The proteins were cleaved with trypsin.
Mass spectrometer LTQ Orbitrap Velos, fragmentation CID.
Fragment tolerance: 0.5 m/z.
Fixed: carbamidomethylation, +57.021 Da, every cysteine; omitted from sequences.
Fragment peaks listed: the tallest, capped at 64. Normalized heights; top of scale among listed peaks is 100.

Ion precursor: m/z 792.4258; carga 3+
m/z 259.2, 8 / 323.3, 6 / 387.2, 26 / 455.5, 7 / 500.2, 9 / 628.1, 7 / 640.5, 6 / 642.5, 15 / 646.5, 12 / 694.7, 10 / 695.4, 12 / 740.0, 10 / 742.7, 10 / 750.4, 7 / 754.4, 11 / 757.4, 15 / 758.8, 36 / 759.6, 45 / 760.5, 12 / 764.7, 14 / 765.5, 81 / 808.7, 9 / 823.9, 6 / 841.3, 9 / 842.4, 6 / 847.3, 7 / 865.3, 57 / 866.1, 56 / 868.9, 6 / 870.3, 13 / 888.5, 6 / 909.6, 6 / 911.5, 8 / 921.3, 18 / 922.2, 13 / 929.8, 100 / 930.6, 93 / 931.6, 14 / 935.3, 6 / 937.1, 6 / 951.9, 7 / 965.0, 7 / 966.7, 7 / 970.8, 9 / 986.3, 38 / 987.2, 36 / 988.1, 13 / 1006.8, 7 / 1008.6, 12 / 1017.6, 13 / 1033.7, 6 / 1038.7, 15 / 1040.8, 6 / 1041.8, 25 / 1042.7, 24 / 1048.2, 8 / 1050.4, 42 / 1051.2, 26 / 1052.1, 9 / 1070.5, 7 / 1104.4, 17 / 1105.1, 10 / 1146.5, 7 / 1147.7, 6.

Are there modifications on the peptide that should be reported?
Yes. Present: oxidation on M2, a heavy SILAC label on R16 and a SILAC label on K20.

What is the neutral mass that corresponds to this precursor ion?
In daltons, 2374.256, from (m/z − 1.00728) × 3.

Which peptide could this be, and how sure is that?
QM(+15.99)QLENVSVALEFLDR(+6.02)ESIK(+4.03) [0.99]

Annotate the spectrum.
b3-17 387.2, b4-17 500.2, y5 642.5, b5 646.5, y6 757.4, y13(2+) 758.8, y14(2+) 808.7, b7-18 841.3, y15(2+) 865.3, y16(2+) 929.8, y17(2+) 986.3, y8 1017.6, y18-18(2+) 1041.8, y18(2+) 1050.4, y9 1146.5, y9+i 1147.7

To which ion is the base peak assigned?
mz=929.8; ion=y16(2+); description=the last 16 residues (ENVSVALEFLDRESIK), charge 2+